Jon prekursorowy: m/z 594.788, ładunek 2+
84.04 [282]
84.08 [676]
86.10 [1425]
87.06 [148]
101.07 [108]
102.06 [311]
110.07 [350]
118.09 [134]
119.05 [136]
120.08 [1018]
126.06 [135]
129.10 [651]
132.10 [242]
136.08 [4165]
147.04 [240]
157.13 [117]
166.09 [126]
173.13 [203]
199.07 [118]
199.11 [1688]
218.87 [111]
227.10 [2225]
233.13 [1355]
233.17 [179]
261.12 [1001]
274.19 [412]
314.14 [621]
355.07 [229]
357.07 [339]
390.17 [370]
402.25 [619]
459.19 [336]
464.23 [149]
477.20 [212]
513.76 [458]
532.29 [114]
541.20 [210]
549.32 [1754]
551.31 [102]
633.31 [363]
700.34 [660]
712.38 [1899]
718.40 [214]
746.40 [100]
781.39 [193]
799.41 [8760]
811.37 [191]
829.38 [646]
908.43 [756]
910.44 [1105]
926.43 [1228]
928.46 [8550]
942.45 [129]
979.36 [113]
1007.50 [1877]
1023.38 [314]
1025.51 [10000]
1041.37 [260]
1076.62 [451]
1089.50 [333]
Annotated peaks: y1+ +V 118.09 | y2+ +R 274.19 | y3+ +Q 402.25 | y4+ +F 549.32 | y5+ +Y 712.38 | y6+ +S 799.41 | y7+ +E 928.46 | y8+ +P 1025.51 | b2+ +YP 261.12 | b3+ +E 390.17 | b4+ +S 477.20 | y4-NH3+ 532.29 | y6-H2O+ 781.39 | y7-H2O+ 910.44 | y8-H2O+ 1007.50 | b4-H2O+ 459.19 | a2+ 233.13 | internal-PE-CO 199.11 | internal-PE 227.10 | internal-PES 314.14 | Imm-E-H2O 84.04 | Imm-Q 101.07 | Imm-E 102.06 | Imm-F 120.08 | Imm-Y 136.08
Potential peptides:
1) YPESYFQRV: very strong
Mods: none; Elemental formula: C56H77N13O16; Theoretical neutral mass: 1187.5611 Da; Explained intensity: 80%; Backbone bonds with an ion: 8 of 8; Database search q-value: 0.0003; Taxon: Homo sapiens; Measured neutral mass: 1187.561 Da; Order not fixed by the main ion series: none

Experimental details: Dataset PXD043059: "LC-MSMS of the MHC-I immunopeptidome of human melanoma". Sample origin: Homo sapiens. Conditions of this sample: extract: MHC class I immunoprecipitated peptides. Digestion protocol: none (no protease). The experiment used orbitrap as its mass spectrometer.